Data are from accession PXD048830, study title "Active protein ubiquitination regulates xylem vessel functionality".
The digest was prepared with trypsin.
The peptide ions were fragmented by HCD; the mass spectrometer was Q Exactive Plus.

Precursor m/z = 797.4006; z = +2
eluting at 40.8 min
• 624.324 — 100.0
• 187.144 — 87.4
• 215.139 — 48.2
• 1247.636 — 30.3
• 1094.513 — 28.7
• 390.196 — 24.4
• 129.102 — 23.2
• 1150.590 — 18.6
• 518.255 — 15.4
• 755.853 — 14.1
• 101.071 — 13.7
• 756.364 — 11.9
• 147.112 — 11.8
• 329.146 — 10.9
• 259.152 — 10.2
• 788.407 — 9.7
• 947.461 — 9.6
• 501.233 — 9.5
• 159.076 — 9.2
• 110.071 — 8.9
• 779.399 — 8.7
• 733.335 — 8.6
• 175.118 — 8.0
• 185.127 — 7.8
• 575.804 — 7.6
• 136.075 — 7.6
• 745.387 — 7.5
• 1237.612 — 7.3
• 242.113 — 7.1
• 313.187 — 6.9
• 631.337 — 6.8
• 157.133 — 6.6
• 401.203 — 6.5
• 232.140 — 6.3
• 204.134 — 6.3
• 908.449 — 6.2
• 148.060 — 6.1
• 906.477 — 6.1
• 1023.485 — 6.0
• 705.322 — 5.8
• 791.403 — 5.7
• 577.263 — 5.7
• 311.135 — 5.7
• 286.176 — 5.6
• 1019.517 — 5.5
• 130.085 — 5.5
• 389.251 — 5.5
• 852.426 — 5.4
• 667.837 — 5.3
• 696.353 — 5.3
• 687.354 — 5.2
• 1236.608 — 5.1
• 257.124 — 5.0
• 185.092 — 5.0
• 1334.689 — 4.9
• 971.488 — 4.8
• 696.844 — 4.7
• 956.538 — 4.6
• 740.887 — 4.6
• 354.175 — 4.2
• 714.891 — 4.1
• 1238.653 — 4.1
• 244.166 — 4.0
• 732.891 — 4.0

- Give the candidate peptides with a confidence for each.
  * GTTSPPFGMVTEK[GG]K (very high, 99%)

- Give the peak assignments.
  * 624.324 = y10^2+
* 1247.636 = y10
* 129.102 = y1-H2O
* 1150.590 = y9
* 147.112 = y1
* 329.146 = b4-H2O
* 788.407 = p-H2O^2+
* 159.076 = b2
* 575.804 = y9^2+
* 242.113 = b3-H2O
* 906.477 = y7
* 130.085 = y1-NH3
* 389.251 = y2
* 667.837 = y11^2+
* 1334.689 = y11

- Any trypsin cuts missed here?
  Count: 0.

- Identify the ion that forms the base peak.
  m/z 624.324 = y10^2+; the last 10 residues (PPFGMVTEKK), charge 2+.

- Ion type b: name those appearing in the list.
  b2.